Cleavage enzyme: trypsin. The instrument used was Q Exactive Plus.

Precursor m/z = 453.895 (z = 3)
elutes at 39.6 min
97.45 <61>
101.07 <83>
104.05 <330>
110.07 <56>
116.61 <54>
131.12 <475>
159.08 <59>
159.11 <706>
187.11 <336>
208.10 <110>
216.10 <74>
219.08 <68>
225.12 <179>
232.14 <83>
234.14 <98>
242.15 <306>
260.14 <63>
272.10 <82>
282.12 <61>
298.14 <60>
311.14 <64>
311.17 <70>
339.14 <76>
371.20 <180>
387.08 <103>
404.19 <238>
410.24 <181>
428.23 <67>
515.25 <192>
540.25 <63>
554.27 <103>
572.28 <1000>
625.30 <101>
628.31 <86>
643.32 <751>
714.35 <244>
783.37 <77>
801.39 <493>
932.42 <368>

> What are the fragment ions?
y2 +SK	234.14
y3 +H	371.20
y4 +G	428.23
y5 +S	515.25
y6 +G	572.28
y7 +A	643.32
y8 +A	714.35
y9 +S	801.39
y10 +M	932.42
b2 +LQ	242.15
y6-H2O	554.27
y7-H2O	625.30
y9-H2O	783.37
b2-NH3	225.12
b3-H2O	311.17
b4-H2O	410.24
b6-H2O	628.31
internal-SA	159.08
internal-SV-CO	159.11
internal-SV	187.11
internal-QS	216.10
internal-MS	219.08
internal-SGH	282.12
internal-GSGH	339.14
imm(Q)	101.07
imm(M)	104.05
imm(H)	110.07

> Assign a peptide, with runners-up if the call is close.
LQSVMSAAGSGHSK
Confidence: 99%

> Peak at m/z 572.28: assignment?
The ion at m/z 572.28 is y6, corresponding to the last 6 residues (GSGHSK), charge 1+.

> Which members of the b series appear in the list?
b2.

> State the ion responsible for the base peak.
The peak at m/z 572.28 belongs to y6, i.e. the last 6 residues (GSGHSK), charge 1+.